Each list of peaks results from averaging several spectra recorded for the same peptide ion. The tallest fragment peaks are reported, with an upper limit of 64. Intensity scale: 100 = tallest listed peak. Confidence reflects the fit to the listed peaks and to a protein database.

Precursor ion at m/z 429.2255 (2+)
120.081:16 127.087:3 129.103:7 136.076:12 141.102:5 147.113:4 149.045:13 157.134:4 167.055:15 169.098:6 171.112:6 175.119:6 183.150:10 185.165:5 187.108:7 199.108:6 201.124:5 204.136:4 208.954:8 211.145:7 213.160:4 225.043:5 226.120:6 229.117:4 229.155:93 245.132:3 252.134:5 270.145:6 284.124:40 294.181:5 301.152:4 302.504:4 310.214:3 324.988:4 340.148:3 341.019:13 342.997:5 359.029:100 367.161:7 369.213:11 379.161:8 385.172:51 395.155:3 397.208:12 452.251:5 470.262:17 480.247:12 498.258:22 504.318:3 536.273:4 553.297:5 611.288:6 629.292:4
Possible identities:
1. TPADIMPL [99%]
PTMs: none
Elemental formula: C38H64N8O12S
Share of listed intensity explained: 47%
Source protein: Uncharacterized oxidoreductase YciK (yciK, P31808)
Taxon: Escherichia coli
Identified fragments: 171.112 a2; 199.108 b2; 211.145 y2-H2O; 229.155 y2; 252.134 b3-H2O; 270.145 b3; 284.124 internal PAD; 367.161 b4-H2O; 385.172 b4; 397.208 internal PADI; 470.262 a5; 480.247 b5-H2O; 498.258 b5; 611.288 b6-H2O; 629.292 b6

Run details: Sample from Escherichia coli. Tandem mass spectra were obtained by HCD.